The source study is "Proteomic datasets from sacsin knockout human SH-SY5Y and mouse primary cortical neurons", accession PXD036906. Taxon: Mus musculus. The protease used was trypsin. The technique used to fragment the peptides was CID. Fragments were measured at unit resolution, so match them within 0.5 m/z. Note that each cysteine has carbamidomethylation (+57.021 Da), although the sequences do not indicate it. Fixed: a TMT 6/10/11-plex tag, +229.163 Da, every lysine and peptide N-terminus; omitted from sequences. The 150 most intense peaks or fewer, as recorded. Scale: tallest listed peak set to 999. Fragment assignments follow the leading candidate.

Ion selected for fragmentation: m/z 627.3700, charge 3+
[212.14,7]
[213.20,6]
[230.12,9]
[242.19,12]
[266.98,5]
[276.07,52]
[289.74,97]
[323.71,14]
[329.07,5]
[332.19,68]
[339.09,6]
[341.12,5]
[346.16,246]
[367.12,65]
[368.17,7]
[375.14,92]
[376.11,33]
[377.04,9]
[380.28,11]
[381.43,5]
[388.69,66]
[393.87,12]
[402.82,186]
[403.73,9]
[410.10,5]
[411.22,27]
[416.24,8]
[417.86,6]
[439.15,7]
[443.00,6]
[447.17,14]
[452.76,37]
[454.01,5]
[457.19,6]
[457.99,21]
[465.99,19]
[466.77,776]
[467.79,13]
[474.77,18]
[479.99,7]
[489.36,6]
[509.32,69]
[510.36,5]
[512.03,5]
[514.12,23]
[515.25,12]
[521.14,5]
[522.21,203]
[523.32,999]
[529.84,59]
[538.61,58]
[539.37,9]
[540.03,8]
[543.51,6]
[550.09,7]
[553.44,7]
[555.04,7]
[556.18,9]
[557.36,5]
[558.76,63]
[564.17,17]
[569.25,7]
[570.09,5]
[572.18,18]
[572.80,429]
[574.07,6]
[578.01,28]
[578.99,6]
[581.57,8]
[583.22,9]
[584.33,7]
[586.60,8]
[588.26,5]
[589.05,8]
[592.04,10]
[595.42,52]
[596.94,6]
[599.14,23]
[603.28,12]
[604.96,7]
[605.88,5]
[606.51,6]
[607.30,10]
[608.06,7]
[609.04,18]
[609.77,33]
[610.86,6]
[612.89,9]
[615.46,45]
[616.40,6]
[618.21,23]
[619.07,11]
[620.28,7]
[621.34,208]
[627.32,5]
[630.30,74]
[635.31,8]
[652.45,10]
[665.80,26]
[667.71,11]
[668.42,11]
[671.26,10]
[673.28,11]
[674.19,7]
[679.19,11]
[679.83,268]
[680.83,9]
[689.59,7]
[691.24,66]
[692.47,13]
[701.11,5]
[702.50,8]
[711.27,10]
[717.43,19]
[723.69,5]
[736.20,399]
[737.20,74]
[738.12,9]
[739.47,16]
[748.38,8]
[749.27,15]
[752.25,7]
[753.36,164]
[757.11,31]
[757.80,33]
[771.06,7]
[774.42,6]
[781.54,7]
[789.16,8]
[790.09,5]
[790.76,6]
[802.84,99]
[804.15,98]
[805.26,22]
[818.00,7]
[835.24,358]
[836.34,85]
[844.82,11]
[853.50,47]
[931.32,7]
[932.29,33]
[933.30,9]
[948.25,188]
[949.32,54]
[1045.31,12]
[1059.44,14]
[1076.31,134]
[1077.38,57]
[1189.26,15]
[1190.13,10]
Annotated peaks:
y2: 276.07
y3: 375.14
y4: 522.21
y6: 736.20
y7: 835.24
y8: 948.25
y9: 1076.31
y9++: 538.61
y10++: 595.42
b1: 367.12
b3: 578.01
b3++: 289.74
b4: 691.24
b4++: 346.16
b5: 804.15
b5++: 402.82
b6: 932.29
b6++: 466.77
b7++: 523.32
b8++: 572.80
b9++: 630.30
b10++: 679.83
b11++: 753.36
b12++: 802.84
b13++: 853.50
b7-H2O++: 514.12
b1 isotope: 368.17
y3 isotope: 376.11
b3 isotope: 578.99
y6 isotope: 737.20
b5 isotope: 805.26
y7 isotope: 836.34
b6 isotope: 933.30
y8 isotope: 949.32
y9 isotope: 1077.38
Rank 1: HPNILQLVDVFVTR, probability 0.99
PTMs: only the fixed ones; Molecular formula: C84[13C]4H143N22[15N]O22; Calculated monoisotopic mass: 1879.0883 Da; Error: -0.0 ppm; Backbone bonds with an ion: 12 of 13; Protein match: CaM kinase-like vesicle-associated protein (Camkv, Q3UHL1); Neutral mass: 1879.088 Da; Stretches of unproven order: P2-N3